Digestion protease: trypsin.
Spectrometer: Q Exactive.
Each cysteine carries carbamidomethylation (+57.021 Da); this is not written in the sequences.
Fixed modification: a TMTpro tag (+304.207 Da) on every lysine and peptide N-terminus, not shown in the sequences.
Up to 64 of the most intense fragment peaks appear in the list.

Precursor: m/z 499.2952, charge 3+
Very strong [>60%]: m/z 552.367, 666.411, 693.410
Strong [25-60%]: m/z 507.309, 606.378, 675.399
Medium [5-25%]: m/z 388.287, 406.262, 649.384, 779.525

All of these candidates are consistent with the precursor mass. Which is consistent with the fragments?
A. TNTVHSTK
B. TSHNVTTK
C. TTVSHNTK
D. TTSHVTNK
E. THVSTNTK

Option C.

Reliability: firm, 99%
Peaks accounted for: b1 = 406.262 | b2 = 507.309 | y2 = 552.367 | b3 = 606.378 | y3-NH3 = 649.384 | y3 = 666.411 | b4-H2O = 675.399 | b4 = 693.410